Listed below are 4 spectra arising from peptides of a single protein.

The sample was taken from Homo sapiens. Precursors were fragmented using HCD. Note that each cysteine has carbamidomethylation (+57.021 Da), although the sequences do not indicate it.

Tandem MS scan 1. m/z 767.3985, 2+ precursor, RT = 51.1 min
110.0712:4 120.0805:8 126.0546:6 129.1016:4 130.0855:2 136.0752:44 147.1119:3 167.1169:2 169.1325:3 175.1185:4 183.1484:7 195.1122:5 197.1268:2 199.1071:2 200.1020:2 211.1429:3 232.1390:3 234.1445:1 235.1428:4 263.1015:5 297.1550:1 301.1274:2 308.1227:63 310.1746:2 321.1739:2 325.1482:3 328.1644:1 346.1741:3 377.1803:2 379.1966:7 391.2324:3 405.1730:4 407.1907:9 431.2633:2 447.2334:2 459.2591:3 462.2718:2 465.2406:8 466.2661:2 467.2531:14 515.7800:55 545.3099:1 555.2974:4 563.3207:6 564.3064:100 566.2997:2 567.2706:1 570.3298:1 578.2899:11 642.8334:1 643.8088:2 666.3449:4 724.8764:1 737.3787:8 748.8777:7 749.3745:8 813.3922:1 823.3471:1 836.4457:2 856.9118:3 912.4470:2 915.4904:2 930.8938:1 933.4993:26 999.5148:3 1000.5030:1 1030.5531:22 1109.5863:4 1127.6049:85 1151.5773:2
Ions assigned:
147.11,y1+ +K
234.14,y2+ +S
321.17,y3+ +S
666.34,y6+ +TPF
737.38,y7+ +A
836.45,y8+ +V
933.50,y9+ +P
467.25,y9++
1030.55,y10+ +P
515.78,y10++
1127.60,y11+ +P
564.31,y11++
308.12,b3+ +SGY
407.19,b4+ +V
129.10,y1-H2O+
130.09,y1-NH3+
915.49,y9-H2O+
1109.59,y11-H2O+
555.30,y11-H2O++
379.20,a4+
167.12,int(PP-CO)
169.13,int(VP-CO)
195.11,int(PP)
197.13,int(VP)
199.11,int(TP)
328.16,int(TPF-H2O)
346.17,int(TPF)
391.23,int(VPPP)
462.27,int(PPPVA)
466.27,int(PPVAT)
120.08,F immonium
136.08,Y immonium
Best match: SGYVPPPVATPFSSK (confident)

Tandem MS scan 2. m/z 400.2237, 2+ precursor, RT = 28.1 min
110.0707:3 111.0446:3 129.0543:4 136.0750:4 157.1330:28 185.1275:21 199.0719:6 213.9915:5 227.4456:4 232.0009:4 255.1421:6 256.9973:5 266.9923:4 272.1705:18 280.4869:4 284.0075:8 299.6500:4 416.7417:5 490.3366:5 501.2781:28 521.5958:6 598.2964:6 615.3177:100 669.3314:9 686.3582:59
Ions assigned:
272.17,y2+ +PR
501.28,y4+ +TQ
615.32,y5+ +N
686.36,y6+ +A
185.13,b2+ +LA
255.14,y2-NH3+
598.30,y5-NH3+
299.65,y5-NH3++
669.33,y6-NH3+
157.13,a2+
Best match: LANTQPR (confident)

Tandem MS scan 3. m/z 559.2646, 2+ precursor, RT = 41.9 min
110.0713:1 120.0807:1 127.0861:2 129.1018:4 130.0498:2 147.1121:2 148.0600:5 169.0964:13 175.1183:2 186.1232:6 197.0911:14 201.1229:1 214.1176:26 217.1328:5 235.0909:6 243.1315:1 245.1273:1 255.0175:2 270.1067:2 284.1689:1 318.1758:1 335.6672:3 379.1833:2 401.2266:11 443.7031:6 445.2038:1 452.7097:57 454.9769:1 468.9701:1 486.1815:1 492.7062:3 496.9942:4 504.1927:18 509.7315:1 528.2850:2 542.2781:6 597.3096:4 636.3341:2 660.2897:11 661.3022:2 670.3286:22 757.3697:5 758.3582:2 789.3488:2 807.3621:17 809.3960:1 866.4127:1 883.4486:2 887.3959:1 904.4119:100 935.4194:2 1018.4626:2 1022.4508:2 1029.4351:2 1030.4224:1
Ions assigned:
148.06,y1+ +E
235.09,y2+ +S
504.19,y5+ +PGD
660.29,y6+ +R
807.36,y7+ +F
904.41,y8+ +P
452.71,y8++
1018.46,y9+ +N
509.73,y9++
214.12,b2+ +VN
883.45,b8+
130.05,y1-H2O+
486.18,y5-H2O+
789.35,y7-H2O+
887.40,y8-NH3+
443.70,y8-H2O++
197.09,b2-NH3+
597.31,b5-NH3+
866.41,b8-NH3+
186.12,a2+
217.13,int(PF-CO)
245.13,int(PF)
270.11,int(PGD)
401.23,int(PFR)
670.33,int(PFRPGD)
120.08,F immonium
Best match: VNPFRPGDSE (confident)

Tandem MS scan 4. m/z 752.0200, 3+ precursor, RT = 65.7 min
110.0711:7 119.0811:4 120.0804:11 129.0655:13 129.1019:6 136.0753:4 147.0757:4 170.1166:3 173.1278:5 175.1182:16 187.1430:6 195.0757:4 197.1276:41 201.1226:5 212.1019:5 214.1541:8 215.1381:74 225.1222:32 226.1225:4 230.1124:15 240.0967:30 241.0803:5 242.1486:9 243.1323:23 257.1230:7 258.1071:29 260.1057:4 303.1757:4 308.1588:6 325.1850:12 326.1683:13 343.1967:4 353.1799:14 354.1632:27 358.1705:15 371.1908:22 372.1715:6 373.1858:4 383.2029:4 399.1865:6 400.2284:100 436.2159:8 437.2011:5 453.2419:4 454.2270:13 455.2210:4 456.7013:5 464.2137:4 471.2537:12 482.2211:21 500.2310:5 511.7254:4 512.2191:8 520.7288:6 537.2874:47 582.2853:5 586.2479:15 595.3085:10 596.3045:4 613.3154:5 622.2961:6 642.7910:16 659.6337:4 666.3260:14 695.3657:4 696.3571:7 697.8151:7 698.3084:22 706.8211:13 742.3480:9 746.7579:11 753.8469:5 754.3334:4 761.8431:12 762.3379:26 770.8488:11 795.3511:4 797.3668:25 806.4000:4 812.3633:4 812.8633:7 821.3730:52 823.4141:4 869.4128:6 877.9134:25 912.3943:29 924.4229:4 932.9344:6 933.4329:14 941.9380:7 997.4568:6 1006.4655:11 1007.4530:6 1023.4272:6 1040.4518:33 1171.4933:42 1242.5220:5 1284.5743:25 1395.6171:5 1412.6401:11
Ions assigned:
175.12,y1+ +R
303.18,y2+ +Q
400.23,y3+ +P
537.29,y4+ +H
666.33,y5+ +E
797.37,y6+ +M
399.19,y6++
912.39,y7+ +D
456.70,y7++
1040.45,y8+ +Q
520.73,y8++
1171.49,y9+ +M
586.25,y9++
1284.57,y10+ +L
642.79,y10++
1412.64,y11+ +Q
706.82,y11++
770.85,y12++ +Q
821.37,y13++ +T
877.91,y14++ +L
941.94,y15++ +Q
1006.47,y16++ +E
243.13,b2+ +EL
372.17,b3+ +E
500.23,b4+ +Q
613.32,b5+ +L
383.20,y3-NH3+
1023.43,y8-NH3+
511.73,y8-H2O++
512.22,y8-NH3++
1395.62,y11-NH3+
697.82,y11-H2O++
698.31,y11-NH3++
761.84,y12-H2O++
762.34,y12-NH3++
812.36,y13-H2O++
812.86,y13-NH3++
932.93,y15-H2O++
933.43,y15-NH3++
997.46,y16-H2O++
225.12,b2-H2O+
354.16,b3-H2O+
482.22,b4-H2O+
595.31,b5-H2O+
696.36,b6-H2O+
215.14,a2+
212.10,int(TQ-H2O)
214.15,int(QL-CO)
230.11,int(TQ)
240.10,int(EQ-H2O)
242.15,int(QL)
257.12,int(QQ)
258.11,int(EQ)
260.11,int(MQ)
325.19,int(QLT-H2O)
343.20,int(QLT)
353.18,int(LEQ-H2O)
358.17,int(TQQ)
371.19,int(LEQ)
373.19,int(QLM)
471.25,int(QLTQ)
110.07,H immonium
Best match: ELEQLTQQLMQDMEHPQR (confident)

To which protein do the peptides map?
Zyxin (ZYX, Q15942).

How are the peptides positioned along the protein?
VNPFRPGDSE (36-45), SGYVPPPVATPFSSK (170-184), LANTQPR (247-253), ELEQLTQQLMQDMEHPQR (358-375).

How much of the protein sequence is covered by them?
50 out of 572 residues (9%).